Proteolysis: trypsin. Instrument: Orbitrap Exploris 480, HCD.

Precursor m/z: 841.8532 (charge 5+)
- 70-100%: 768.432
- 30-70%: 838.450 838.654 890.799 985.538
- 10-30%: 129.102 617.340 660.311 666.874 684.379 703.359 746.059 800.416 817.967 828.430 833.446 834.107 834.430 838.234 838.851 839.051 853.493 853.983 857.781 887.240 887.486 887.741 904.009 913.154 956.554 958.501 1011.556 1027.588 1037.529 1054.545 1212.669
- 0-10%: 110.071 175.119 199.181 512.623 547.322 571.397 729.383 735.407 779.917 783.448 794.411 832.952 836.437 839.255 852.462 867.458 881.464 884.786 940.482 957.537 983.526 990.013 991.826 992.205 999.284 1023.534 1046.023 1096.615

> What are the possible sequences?
GRPSFDPLIIHVHHGSEVEKYTAVPEGLKDLVHTLASR, confident, 99%

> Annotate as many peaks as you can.
110.07 (H immonium), 175.12 (y1), 512.62 (y14^3+), 547.32 (y5), 617.34 (b11^2+), 660.31 (b6), 666.87 (b12^2+), 684.38 (y6), 703.36 (b19^3+), 735.41 (b13^2+), 746.06 (b20^3+), 768.43 (y14^2+), 783.45 (y7), 800.42 (b21^3+), 817.97 (y15^2+), 834.11 (b22^3+), 838.45 (precursor-NH3^5+), 838.65 (precursor-NH3^5+ 13C), 838.85 (precursor-NH3^5+ 13C2), 839.05 (precursor-NH3^5+ 13C3), 853.49 (y16^2+), 857.78 (b23^3+), 867.46 (b16-NH3^2+), 890.80 (b24^3+), 904.01 (y17^2+), 940.48 (b17^2+), 958.50 (y26^3+), 983.53 (b9), 985.54 (y18^2+), 990.01 (b18^2+), 1011.56 (y9), 1046.02 (b19-NH3^2+), 1054.55 (b19^2+), 1096.62 (b10)
Probable co-eluting peptide: LLDEGQAGDNVGLLLR/2 at m/z 841.96, with 571.40 (y5), 956.55 (y9), 1027.59 (y10), 1212.67 (y12)